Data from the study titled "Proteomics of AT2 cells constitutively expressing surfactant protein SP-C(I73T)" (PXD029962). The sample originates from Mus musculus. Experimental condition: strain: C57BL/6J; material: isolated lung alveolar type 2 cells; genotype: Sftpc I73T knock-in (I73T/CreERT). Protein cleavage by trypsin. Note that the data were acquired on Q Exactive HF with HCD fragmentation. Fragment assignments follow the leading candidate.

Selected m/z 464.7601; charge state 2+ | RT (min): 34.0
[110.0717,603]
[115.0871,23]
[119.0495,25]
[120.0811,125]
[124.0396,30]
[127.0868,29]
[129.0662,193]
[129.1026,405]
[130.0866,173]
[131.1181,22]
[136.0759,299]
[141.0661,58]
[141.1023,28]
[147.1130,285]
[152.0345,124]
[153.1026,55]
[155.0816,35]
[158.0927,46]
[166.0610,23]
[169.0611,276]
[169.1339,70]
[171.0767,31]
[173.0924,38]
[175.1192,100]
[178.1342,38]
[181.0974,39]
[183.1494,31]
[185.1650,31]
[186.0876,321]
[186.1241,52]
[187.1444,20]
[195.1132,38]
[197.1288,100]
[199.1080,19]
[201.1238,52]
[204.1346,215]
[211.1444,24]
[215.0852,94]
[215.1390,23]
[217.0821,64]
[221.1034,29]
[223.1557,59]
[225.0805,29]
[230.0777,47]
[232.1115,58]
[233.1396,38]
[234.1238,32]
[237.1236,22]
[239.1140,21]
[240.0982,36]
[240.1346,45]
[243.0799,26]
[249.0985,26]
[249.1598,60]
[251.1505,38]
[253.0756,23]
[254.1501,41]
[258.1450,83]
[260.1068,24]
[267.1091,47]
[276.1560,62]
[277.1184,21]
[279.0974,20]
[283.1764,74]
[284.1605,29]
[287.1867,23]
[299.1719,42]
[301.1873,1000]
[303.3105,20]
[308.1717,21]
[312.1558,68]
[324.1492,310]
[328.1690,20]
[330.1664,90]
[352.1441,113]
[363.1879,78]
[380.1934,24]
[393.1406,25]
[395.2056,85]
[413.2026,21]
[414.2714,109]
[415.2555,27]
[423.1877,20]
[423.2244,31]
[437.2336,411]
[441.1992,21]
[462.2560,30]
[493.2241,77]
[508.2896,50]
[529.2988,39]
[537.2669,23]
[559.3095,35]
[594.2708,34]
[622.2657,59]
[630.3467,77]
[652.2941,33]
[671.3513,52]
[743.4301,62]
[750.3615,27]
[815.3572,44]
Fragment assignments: 147.1130 is y1 +K; 204.1346 is y2 +G; 301.1873 is y3 +P; 414.2714 is y4 +I; 529.2988 is y5 +D; 630.3467 is y6 +T; 743.4301 is y7 +L; 186.0876 is b2 +GQ; 299.1719 is b3 +L; 129.1026 is y1-H2O; 130.0866 is y1-NH3; 186.1241 is y2-H2O; 283.1764 is y3-H2O; 284.1605 is y3-NH3; 169.0611 is b2-NH3; 158.0927 is a2; 312.1558 is internal LTD-H2O; 330.1664 is internal LTD
Proposed sequence: GQLTDIPGK
Estimated probability: 0.99
Modified residues: none | Chemical formula: C40H69N11O14 | Calculated monoisotopic mass: 927.5025 Da | Error: +3.3 ppm | Share of listed intensity explained: 40% | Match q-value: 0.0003 | Protein match: Lysophospholipid acyltransferase 5 (Lpcat3, Q91V01) | Location: 214-222 | Neutral mass: 927.506 Da